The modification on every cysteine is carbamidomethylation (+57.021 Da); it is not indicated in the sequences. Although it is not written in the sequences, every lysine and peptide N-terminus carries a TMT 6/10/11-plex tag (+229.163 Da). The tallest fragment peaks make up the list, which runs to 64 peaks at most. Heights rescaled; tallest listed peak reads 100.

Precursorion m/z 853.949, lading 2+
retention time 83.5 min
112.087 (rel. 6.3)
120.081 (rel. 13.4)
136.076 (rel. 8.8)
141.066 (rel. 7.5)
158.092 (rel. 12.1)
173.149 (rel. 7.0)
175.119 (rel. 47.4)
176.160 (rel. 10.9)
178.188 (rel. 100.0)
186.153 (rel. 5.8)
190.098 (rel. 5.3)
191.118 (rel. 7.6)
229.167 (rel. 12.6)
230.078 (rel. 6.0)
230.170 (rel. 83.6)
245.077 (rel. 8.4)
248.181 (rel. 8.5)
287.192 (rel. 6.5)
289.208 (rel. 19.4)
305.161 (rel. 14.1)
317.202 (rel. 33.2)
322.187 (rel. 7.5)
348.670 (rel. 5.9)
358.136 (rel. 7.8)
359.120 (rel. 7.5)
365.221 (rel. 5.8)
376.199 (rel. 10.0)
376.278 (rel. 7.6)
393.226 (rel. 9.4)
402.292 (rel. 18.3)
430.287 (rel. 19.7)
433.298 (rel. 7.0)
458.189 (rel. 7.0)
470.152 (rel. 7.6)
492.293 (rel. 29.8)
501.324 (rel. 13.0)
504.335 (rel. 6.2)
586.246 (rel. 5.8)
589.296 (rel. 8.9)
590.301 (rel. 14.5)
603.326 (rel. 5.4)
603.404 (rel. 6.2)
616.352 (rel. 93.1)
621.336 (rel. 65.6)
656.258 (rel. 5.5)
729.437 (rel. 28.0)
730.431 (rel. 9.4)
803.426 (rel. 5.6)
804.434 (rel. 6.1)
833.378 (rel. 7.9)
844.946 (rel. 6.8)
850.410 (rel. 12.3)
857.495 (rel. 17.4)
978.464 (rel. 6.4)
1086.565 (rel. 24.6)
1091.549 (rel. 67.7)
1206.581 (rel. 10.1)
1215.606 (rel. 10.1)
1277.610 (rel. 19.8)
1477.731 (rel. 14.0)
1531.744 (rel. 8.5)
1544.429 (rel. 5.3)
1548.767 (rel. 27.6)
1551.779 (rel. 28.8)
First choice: SLADLQNDEVAFR (confident, 99%)
Molecular formula: C71[13C]4H120N19[15N]O25; Bond coverage: 11 of 12; Protein: Small ribosomal subunit protein eS1 (RPS3A, P61247); Protein positions: 70-82; Organism: Homo sapiens; Termini: one end was not made by the enzyme
Interpreted peaks:
ion	m/z
immonium R-NH3	112.087
immonium F	120.081
y1-NH3	158.092
y1	175.119
int ND	230.078
cleaved tag	230.170
int DE	245.077
a1	289.208
y2-NH3	305.161
b1	317.202
y2	322.187
int QND	358.136
int NDE	359.120
y3-NH3	376.199
y3	393.226
a2	402.292
b2	430.287
int NDEV	458.189
y4	492.293
b3	501.324
y5-H2O	603.326
b4	616.352
y5	621.336
b5	729.437
y7-NH3	833.378
p-H2O^2	844.946
y7	850.410
b6	857.495
y8	978.464
b8	1086.565
y9	1091.549
y10	1206.581
b9	1215.606
y11	1277.610

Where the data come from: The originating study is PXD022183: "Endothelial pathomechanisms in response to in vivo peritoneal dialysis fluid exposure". Material from Homo sapiens was analysed. Digestion: trypsin. Run on Q Exactive, fragmented with HCD.